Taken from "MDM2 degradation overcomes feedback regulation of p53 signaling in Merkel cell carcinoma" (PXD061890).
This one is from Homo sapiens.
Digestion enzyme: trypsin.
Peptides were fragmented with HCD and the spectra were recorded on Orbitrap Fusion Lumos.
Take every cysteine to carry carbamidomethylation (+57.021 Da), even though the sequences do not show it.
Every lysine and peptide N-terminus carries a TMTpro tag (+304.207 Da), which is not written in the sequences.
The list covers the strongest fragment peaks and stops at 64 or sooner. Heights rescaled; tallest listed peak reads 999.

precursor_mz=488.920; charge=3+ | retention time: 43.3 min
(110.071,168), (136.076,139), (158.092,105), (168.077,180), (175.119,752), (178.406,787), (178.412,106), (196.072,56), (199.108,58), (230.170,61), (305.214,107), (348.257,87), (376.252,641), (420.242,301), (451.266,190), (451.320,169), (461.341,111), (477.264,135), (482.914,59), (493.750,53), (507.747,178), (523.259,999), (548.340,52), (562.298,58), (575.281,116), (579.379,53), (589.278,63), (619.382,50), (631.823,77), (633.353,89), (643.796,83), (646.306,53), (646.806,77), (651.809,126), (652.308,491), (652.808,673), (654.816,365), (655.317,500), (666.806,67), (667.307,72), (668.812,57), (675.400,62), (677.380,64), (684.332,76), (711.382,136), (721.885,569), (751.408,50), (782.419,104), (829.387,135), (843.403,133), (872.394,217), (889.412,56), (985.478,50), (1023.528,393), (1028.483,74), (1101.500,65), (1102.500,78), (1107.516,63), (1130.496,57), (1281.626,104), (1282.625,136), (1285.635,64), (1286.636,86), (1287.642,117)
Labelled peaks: y1 at 175.119 | y3 at 451.266 | y9^2 at 523.259 | b1 at 420.242 | b2 at 477.264 | b4 at 633.353 | y1-NH3 at 158.092 | y5-NH3 at 684.332 | y7-NH3 at 872.394 | y9-NH3 at 1028.483 | a3 at 548.340 | p-H2O^3 at 482.914 | immonium Y at 136.076 | whole tag at 305.214
Best match: DGVGMVEYLR plus a sodium ion in place of a proton (+21.982 Da), site not determined, good
Protein: Serine/arginine-rich splicing factor 9 (SRSF9, Q13242); Position in protein: 145-154; Organism: Homo sapiens; Precursor neutral mass: 1463.738 Da